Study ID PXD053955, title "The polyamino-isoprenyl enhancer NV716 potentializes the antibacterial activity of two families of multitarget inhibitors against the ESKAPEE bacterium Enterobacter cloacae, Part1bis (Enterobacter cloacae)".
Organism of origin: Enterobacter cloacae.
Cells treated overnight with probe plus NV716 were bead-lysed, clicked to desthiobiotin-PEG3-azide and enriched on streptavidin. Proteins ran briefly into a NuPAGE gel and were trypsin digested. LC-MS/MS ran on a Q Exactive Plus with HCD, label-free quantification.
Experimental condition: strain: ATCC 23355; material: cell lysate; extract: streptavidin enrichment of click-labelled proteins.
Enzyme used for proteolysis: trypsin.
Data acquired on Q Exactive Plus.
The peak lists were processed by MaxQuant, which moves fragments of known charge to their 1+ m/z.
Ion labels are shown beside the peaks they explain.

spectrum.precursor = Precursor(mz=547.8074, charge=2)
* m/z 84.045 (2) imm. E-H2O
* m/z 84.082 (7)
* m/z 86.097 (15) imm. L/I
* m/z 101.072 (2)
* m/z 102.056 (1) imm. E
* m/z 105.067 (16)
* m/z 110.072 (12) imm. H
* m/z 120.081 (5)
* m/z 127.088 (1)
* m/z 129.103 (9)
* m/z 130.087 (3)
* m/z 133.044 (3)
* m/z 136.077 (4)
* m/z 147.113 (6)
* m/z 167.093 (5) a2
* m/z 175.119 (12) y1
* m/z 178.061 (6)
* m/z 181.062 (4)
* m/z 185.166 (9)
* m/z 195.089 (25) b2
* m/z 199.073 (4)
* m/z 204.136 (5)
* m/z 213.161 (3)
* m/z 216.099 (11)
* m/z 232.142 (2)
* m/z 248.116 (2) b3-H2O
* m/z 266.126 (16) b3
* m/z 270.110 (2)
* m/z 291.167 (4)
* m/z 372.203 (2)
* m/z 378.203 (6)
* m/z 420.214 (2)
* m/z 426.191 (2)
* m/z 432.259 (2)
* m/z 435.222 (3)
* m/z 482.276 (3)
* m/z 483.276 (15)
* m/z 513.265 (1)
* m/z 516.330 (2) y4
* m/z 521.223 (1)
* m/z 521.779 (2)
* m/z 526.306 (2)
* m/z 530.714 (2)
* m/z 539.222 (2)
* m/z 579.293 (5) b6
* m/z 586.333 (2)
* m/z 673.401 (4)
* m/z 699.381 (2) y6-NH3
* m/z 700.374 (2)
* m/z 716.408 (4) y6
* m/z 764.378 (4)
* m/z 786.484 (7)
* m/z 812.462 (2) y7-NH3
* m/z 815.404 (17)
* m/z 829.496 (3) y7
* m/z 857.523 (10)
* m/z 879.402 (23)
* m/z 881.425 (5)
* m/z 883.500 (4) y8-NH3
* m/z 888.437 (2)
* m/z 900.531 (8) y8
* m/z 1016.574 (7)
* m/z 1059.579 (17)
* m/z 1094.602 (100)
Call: GHALEAVAK[+43.0058]R
P(correct): 85%
Other contenders: anything else, probability 15%
Mods: carbamylation on K9; Elemental formula: C46H79N17O14; Calculated monoisotopic mass: 1093.5992 Da; Error: +0.9 ppm; Matched intensity: 25%; Backbone bonds with an ion: 5 of 9; Neutral mass: 1093.600 Da